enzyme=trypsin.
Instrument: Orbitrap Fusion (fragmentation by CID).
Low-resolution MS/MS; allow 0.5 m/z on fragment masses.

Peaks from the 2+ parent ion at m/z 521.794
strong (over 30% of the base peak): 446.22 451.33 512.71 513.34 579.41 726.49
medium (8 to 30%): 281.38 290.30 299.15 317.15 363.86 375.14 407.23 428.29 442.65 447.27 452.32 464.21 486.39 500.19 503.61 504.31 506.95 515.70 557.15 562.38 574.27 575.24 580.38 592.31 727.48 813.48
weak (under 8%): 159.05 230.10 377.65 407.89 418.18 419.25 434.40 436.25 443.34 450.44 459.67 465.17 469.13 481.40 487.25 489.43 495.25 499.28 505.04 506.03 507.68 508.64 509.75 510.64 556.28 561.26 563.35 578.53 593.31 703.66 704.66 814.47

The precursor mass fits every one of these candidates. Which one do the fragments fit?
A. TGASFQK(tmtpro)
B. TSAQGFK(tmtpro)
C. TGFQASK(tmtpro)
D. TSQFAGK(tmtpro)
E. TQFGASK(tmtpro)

Answer: A (TGASFQK(tmtpro)). Matching b and y ions: 11 for A, 2 for B, 6 for C, 8 for D and 8 for E.

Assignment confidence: 98%
Interpreted peaks:
451.33  y1
579.41  y2
726.49  y3
813.48  y4
407.23  y4^2+
159.05  b2
230.10  b3
317.15  b4
464.21  b5
592.31  b6
562.38  y2-17
299.15  b4-18
446.22  b5-18
574.27  b6-18
436.25  a5
512.71  parent-18^2+
447.27  b5-18 M+1
452.32  y1 M+1
465.17  b5 M+1
563.35  y2-17 M+1
580.38  y2 M+1
593.31  b6 M+1
727.48  y3 M+1
814.47  y4 M+1